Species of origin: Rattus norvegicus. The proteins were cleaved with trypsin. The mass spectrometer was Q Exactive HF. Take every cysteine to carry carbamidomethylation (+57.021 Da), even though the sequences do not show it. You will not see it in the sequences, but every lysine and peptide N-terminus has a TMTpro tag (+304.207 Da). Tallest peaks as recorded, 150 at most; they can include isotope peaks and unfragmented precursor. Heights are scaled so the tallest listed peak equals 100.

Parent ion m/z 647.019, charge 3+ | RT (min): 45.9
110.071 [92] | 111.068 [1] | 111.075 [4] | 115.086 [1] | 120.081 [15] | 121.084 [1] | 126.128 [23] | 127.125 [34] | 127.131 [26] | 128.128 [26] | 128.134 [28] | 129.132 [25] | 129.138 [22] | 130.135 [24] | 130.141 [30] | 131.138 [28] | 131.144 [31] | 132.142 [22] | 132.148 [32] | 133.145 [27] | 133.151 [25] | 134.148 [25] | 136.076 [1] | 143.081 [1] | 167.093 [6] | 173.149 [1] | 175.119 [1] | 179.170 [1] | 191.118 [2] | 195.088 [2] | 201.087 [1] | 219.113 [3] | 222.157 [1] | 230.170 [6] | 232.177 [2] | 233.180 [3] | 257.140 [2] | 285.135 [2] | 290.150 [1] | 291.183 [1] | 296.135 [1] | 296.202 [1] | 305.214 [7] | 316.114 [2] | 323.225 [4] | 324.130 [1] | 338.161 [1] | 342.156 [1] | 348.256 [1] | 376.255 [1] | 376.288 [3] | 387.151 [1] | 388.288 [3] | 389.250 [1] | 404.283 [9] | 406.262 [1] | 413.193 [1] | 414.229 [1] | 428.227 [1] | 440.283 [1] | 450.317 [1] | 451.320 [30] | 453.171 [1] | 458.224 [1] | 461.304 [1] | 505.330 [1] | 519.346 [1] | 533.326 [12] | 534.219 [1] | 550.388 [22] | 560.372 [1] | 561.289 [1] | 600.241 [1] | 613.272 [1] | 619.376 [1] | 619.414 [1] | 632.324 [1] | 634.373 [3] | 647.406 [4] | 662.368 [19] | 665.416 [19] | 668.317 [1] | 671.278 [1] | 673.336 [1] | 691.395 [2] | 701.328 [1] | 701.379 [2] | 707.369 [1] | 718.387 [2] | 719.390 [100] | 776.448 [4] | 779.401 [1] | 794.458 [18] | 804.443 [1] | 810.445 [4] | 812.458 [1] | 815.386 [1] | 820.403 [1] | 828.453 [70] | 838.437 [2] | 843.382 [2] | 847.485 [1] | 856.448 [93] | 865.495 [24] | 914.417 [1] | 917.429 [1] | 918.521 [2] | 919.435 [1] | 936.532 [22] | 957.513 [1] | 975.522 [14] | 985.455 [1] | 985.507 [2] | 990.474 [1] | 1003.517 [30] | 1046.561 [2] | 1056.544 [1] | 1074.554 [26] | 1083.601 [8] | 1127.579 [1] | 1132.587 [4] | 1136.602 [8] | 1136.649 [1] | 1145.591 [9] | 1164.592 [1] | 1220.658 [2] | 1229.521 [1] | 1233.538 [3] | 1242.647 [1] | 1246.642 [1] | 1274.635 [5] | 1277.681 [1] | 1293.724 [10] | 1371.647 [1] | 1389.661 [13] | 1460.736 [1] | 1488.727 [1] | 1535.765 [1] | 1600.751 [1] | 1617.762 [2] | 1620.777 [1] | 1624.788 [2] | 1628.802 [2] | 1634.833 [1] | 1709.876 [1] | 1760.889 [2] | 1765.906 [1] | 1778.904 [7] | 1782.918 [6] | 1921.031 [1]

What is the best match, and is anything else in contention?
VEEGHFAAEDVK (99%)

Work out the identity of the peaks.
imm. H: 110.071
imm. H 13C: 111.075
internal AA-CO: 115.086
imm. F: 120.081
imm. F 13C: 121.084
reporter ion: 126.128
reporter ion: 127.125
reporter ion: 127.131
reporter ion: 128.128
reporter ion: 128.134
reporter ion: 129.132
reporter ion: 129.138
reporter ion: 130.135
reporter ion: 130.141
reporter ion: 131.138
reporter ion: 131.144
reporter ion: 132.142
reporter ion: 132.148
reporter ion: 133.145
reporter ion: 133.151
reporter ion: 134.148
internal AA: 143.081
internal GH-CO: 167.093
internal FA-CO: 191.118
internal GH: 195.088
internal AE: 201.087
internal FA: 219.113
internal HF-CO: 257.140
internal HF: 285.135
internal FAA: 290.150
tag ion: 305.214
internal EEG: 316.114
internal EGH: 324.130
internal GHF: 342.156
a1: 376.288
internal AAED: 387.151
b1: 404.283
internal GHFA: 413.193
y1: 451.320
internal EEGH: 453.171
a2: 505.330
b2: 533.326
y2: 550.388
a3: 634.373
y3-H2O: 647.406
b3: 662.368
y3: 665.416
a4: 691.395
b4-H2O: 701.379
b4: 719.390
y4-H2O: 776.448
y4: 794.458
a5: 828.453
b5-H2O: 838.437
y5-H2O: 847.485
b5: 856.448
y5: 865.495
y6-H2O: 918.521
y6: 936.532
a6: 975.522
b6-H2O: 985.507
b6: 1003.517
a7: 1046.561
b7-H2O: 1056.544
b7: 1074.554
y7: 1083.601
b8-H2O: 1127.579
b8: 1145.591
y8: 1220.658
a9: 1246.642
b9: 1274.635
y9: 1277.681
b10-H2O: 1371.647
b10: 1389.661
a11: 1460.736
b11: 1488.727
y11: 1535.765

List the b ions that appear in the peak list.
b1, b2, b3, b4, b5, b6, b7, b8, b9, b10 and b11.

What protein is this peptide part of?
Spectrin alpha chain, non-erythrocytic 1 (Sptan1, P16086), residues 851 to 862; it is shared, with other genes numbering 2.